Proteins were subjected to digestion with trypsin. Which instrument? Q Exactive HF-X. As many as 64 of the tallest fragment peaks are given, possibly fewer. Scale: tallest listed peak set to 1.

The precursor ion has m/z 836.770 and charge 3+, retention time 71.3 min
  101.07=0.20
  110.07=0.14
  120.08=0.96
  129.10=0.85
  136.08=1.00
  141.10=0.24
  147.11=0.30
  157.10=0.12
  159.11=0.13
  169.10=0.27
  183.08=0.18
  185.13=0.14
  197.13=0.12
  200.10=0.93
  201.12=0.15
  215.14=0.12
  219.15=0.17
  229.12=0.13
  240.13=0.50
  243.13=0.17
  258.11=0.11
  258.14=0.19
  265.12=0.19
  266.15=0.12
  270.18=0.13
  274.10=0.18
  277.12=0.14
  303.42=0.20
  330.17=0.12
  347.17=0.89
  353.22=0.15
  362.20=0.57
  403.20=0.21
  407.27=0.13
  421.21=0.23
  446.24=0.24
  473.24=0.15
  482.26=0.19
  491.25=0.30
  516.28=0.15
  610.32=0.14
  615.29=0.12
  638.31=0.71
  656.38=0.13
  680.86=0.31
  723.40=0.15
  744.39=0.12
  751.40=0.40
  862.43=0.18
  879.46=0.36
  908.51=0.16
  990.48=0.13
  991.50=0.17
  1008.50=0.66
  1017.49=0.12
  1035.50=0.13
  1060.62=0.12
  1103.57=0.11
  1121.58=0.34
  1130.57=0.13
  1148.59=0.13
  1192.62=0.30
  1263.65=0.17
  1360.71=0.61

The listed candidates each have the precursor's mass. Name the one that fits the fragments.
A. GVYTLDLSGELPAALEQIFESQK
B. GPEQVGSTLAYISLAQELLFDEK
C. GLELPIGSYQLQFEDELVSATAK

A, GVYTLDLSGELPAALEQIFESQK. Count the b and y ions that match: 16 for A, 1 for B and 1 for C.

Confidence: almost certain
Ions assigned:
- 136.08: imm. Y
- 120.08: imm. F
- 129.10: a(2)
- 638.31: y(5)
- 1008.50: y(8)
- 1360.71: y(12)
- 362.20: y(3)
- 240.13: int(PAA)
- 751.40: y(6)
- 879.46: y(7)
- 1121.58: y(9)
- 680.86: y(12)^2+
- 491.25: y(4)
- 147.11: y(1)
- 1192.62: y(10)
- 169.10: int(PA)
- 141.10: int(PA-28)
- 421.21: b(4)
- 403.20: b(4)-18
- 101.07: imm. Q
- 265.12: int(YT)
- 258.14: y(2)-17
- 482.26: int(PAALE)
- 862.43: y(7)-17
- 274.10: int(SGE)
- 243.13: int(EL)
- 1263.65: y(11)
- 201.12: int(LS)
- 473.24: y(4)-18
- 516.28: b(5)-18
- 353.22: int(LPAA)
- 610.32: int(PAALEQ)
- 185.13: int(AL)
- 277.12: int(FE)
- 229.12: int(LD)
- 1035.50: b(10)
- 1148.59: b(11)
- 990.48: y(8)-18
- 1130.57: b(11)-18
- 1017.49: b(10)-18
- 744.39: b(7)-18
- 330.17: int(TLD)
- 215.14: int(TL)
- 157.10: b(2)
- 197.13: int(TL-18)
- 1103.57: y(9)-18
- 258.11: int(EQ)